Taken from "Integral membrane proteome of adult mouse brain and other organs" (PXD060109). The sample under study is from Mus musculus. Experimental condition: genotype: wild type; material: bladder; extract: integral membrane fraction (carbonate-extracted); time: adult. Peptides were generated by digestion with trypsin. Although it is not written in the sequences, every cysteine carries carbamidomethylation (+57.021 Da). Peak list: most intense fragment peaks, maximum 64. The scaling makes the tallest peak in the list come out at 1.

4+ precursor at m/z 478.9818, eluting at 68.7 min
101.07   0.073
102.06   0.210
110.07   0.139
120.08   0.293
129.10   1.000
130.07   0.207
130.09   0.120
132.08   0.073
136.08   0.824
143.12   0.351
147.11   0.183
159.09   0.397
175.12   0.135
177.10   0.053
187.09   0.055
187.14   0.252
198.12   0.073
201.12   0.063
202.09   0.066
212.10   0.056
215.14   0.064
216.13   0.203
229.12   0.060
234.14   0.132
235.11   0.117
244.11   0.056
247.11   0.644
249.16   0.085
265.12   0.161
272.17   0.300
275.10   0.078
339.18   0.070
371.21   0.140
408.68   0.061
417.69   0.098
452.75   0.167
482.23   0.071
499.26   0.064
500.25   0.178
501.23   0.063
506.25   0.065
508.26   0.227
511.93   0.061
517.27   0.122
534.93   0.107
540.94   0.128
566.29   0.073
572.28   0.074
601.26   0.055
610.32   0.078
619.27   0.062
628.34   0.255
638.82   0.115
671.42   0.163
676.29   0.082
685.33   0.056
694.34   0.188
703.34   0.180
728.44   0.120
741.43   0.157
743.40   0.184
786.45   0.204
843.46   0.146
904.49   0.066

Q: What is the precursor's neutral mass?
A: With 1.00728 as the proton mass, (m/z − 1.00728) × 4 = 1911.898 Da.

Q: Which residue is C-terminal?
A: The residue is lysine (K).

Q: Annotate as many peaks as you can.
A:
- 147.11: y1
- 234.14: y2
- 500.25: y4
- 628.34: y5
- 741.43: y6
- 904.49: y7
- 452.75: y7^2+
- 517.27: y8^2+
- 638.82: y10^2+
- 703.34: y11^2+
- 511.93: y12^3+
- 540.94: y13^3+
- 129.10: y1-18
- 130.09: y1-17
- 216.13: y2-18
- 177.10: y3-18^2+
- 482.23: y4-18
- 508.26: y8-18^2+
- 694.34: y11-18^2+
- 275.10: b2-18
- 619.27: b5-18
- 676.29: b6-18
- 102.06: a1
- 265.12: a2
- 244.11: int GW
- 110.07: imm. H
- 136.08: imm. Y
- 159.09: imm. W

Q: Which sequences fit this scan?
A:
- EYSKEGWEYLKEHSK	99%

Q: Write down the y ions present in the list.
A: y1, y2, y4, y5, y6, y7, y8, y10, y11, y12 and y13.

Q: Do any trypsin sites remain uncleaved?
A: 2, located after K4 and K11.

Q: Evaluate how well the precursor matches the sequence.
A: The calculated value is m/z 478.9823, and the resulting error is -1.1 ppm.